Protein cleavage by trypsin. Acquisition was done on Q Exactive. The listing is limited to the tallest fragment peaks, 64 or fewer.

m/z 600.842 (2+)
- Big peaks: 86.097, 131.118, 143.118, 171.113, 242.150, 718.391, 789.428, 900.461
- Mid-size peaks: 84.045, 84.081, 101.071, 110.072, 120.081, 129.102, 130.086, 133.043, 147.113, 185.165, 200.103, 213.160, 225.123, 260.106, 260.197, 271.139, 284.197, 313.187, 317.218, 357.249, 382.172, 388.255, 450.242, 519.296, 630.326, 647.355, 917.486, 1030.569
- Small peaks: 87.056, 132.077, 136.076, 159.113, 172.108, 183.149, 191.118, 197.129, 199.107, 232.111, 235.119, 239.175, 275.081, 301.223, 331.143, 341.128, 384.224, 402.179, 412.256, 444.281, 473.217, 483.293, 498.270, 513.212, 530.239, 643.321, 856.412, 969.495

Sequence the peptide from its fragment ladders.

At charge 2+, a precursor m/z of 600.842 gives a neutral mass of 1199.669 Da.

Series: y; read from: C-terminus; start: water plus a proton (19.018):
y1 147.113: +128.095 = K
y2 260.197: +113.084 = L/I
y3 317.218: +57.021 = G
y4 388.255: +71.037 = A
y5 519.296: +131.041 = M
y6 647.355: +128.059 = Q
y7 718.391: +71.036 = A
y8 789.428: +71.037 = A
y9 917.486: +128.058 = Q
y10 1030.569: +113.083 = L/I
From the final y ion to the full peptide (MH+): 170.11 = perhaps A + V, or G + L/I (order unknown)

In the b series, reading runs from the N-terminus and begins at a proton (1.007):
b2 171.113: +170.106 = perhaps A + V, or G + L/I (order unknown)
b3 284.197: +113.084 = L/I
b4 412.256: +128.059 = Q
b5 483.293: +71.037 = A

These singly charged ions give only part of the sequence: {170.106}LQAAQMAGLK. I and L are not distinguished.

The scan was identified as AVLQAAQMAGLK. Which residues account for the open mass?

AV accounts for the 170.106 gap (calc. 170.106).
Total: 1199.670 Da calculated, 1199.669 Da from the precursor.

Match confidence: very high, 99%
Peak assignments: [(84.045, "immonium Q-NH3"), (84.081, "immonium K-NH3"), (86.097, "immonium L/I"), (101.071, "immonium Q"), (129.102, "y1-H2O"), (130.086, "y1-NH3"), (143.118, "a2"), (147.113, "y1"), (171.113, "b2"), (172.108, "int(QA-CO)"), (185.165, "int(VL-CO)"), (200.103, "int(QA)"), (213.160, "int(VL)"), (232.111, "int(QM-CO)"), (242.150, "int(LQ)"), (260.106, "int(QM)"), (260.197, "y2"), (271.139, "int(QAA)"), (284.197, "b3"), (313.187, "int(LQA)"), (317.218, "y3"), (331.143, "int(AQM)"), (384.224, "int(LQAA)"), (388.255, "y4"), (402.179, "int(AAQM)"), (412.256, "b4"), (483.293, "b5"), (519.296, "y5"), (630.326, "y6-NH3"), (647.355, "y6"), (718.391, "y7"), (789.428, "y8"), (900.461, "y9-NH3"), (917.486, "y9"), (1030.569, "y10")]